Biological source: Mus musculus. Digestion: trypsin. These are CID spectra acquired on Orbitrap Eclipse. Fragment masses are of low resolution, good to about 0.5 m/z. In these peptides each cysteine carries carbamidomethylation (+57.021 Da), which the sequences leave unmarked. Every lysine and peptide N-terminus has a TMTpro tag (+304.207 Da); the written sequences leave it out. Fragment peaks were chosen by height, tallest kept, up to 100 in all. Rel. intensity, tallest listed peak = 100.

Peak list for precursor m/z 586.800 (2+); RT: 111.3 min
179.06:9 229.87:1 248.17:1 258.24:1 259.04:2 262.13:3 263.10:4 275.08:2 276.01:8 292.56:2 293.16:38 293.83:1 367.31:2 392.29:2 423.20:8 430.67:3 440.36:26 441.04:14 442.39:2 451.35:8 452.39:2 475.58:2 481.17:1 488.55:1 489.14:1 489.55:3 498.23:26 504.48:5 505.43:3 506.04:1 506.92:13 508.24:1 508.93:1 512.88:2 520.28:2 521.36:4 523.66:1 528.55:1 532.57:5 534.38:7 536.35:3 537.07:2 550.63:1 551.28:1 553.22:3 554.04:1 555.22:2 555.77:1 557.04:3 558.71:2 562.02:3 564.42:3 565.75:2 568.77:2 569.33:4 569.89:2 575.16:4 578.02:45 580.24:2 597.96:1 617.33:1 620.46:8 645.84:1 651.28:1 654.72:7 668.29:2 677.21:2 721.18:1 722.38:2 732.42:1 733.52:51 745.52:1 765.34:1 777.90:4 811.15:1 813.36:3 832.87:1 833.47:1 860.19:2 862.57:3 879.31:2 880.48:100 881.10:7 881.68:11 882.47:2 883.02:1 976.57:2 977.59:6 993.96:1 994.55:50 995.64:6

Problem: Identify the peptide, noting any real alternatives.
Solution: {"SLDLFNC": "99%"}

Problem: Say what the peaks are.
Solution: 179.06 y1, 275.08 y2-H2O, 293.16 y2, 392.29 b1, 423.20 y3-NH3, 440.36 y3, 505.43 b2, 536.35 y4-NH3, 553.22 y4, 554.04 y4 isotope, 578.02 p-H2O++, 620.46 b3, 733.52 b4, 862.57 b5-H2O, 880.48 b5, 976.57 b6-H2O, 977.59 b6-NH3, 994.55 b6, 995.64 b6 isotope

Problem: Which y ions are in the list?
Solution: y1, y2, y3 and y4.

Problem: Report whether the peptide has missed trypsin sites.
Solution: None were missed.

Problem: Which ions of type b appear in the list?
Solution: b1, b2, b3, b4, b5 and b6.

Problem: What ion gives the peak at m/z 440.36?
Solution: The peak at m/z 440.36 is y3: the last 3 residues (FNC), charge 1+.